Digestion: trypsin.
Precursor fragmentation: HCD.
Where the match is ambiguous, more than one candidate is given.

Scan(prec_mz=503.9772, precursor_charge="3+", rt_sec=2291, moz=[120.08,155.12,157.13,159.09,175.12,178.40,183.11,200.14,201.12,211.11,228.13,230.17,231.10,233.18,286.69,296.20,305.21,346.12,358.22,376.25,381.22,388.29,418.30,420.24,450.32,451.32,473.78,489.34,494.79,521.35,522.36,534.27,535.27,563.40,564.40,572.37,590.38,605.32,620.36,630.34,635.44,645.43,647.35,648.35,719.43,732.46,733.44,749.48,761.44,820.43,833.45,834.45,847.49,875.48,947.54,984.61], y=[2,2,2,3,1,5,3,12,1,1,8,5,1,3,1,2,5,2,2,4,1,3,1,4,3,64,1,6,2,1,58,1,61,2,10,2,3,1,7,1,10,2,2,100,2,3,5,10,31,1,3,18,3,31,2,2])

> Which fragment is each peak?
y1 +K[+304.2071] = 451.32, y2 +A = 522.36, y3 +L = 635.44, y4 +N = 749.48, b1 +[+304.2071]-D = 420.24, b2 +D = 535.27, b3 +L = 648.35, b4 +I = 761.44, b5 +N = 875.48, y4-NH3 = 732.46, b3-H2O = 630.34, a3 = 620.36, a4 = 733.44, a5 = 847.49, internal-IN-CO = 200.14, internal-IN = 228.13, cleaved tag = 305.21

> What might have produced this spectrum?
[+304.2071]-DDLINLAK[+304.2071]
Match probability: 99%
Runners-up: none in contention